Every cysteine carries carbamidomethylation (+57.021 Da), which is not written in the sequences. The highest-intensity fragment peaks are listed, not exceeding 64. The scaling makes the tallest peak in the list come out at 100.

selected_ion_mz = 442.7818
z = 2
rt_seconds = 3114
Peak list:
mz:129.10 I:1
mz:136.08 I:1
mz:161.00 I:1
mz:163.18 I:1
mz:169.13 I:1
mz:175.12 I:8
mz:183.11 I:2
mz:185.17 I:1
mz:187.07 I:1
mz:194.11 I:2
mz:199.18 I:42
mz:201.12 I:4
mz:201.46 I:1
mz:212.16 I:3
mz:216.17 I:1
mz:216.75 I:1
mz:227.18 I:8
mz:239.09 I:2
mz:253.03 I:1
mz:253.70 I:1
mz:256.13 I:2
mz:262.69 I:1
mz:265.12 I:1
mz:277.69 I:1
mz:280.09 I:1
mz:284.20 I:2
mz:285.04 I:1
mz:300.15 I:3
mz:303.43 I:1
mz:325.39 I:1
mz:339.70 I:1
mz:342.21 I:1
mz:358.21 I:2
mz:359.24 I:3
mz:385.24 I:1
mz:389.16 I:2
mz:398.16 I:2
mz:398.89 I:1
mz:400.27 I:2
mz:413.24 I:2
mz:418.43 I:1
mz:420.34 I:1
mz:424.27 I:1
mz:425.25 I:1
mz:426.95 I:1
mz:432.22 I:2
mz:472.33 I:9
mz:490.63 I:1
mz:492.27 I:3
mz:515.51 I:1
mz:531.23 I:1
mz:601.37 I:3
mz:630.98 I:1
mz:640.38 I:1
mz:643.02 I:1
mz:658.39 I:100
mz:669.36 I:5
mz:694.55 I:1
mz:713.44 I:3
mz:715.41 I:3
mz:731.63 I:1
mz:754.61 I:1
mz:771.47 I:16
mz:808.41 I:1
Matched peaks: 175.12 y1, 359.24 y3, 472.33 y4, 601.37 y5, 658.39 y6, 771.47 y7, 227.18 b2, 284.20 b3, 413.24 b4, 342.21 y3-17, 640.38 y6-18, 199.18 a2, 385.24 a4, 187.07 internal-GE, 300.15 internal-IGE
First choice: IIGEIIAR (confident, 99%)
Chemical formula: C40H73N11O11; Calculated mass: 883.5491 Da; Precursor error: -0.1 ppm; Share of listed intensity explained: 72%; Cleavages seen: 6 of 7; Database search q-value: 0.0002; Protein match: Phosphoribosylformylglycinamidine cyclo-ligase (purM, A0A916KN34); Position in protein: 324-331; Neutral mass: 883.549 Da; Order taken from the database: I6-A7

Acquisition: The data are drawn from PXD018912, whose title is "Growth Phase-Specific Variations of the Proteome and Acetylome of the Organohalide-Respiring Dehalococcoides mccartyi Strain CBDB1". The sample was sourced from Dehalococcoides mccartyi CBDB1. Sample conditions: strain: CBDB1; material: cells; medium: carbonate-buffered synthetic medium with acetate, hydrogen and 1,2,3-trichlorobenzene. Proteins were cut into peptides with trypsin.